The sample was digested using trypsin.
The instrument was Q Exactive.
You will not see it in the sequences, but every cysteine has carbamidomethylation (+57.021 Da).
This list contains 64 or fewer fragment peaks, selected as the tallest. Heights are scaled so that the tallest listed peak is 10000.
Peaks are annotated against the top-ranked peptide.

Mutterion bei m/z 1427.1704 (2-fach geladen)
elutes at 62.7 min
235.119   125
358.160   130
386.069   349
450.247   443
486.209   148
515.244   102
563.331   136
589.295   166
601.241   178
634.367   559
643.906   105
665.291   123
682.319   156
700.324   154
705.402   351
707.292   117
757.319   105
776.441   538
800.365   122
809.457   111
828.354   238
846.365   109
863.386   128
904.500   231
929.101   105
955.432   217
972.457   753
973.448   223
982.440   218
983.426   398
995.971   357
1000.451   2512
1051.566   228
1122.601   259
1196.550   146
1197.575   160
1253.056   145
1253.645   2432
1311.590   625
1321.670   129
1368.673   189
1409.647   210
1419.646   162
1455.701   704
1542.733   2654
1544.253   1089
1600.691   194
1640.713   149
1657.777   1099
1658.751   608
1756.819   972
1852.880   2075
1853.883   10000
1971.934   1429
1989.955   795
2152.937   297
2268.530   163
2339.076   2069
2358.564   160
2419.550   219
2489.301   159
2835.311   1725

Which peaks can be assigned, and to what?
450.247 -> y4 | 563.331 -> y5 | 634.367 -> y6 | 705.402 -> y7 | 776.441 -> y8 | 904.500 -> y9 | 1051.566 -> y10 | 1122.601 -> y11 | 1253.645 -> y12 | 1368.673 -> y13 | 1455.701 -> y14 | 1542.733 -> y15 | 1657.777 -> y16 | 1756.819 -> y17 | 1853.883 -> y18 | 995.971 -> y19^2+ | 2339.076 -> y22 | 515.244 -> b5 | 700.324 -> b7 | 863.386 -> b8 | 1000.451 -> b9 | 1311.590 -> b12 | 1600.691 -> b15 | 1640.713 -> y16-NH3 | 682.319 -> b7-H2O | 846.365 -> b8-NH3 | 982.440 -> b9-H2O | 983.426 -> b9-NH3 | 972.457 -> a9 | 235.119 -> int. HP | 486.209 -> int. GQYH | 601.241 -> int. PVDSSD

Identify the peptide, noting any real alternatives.
ATINDGQYHPVDSSDMAFQAAAIGAFR, confident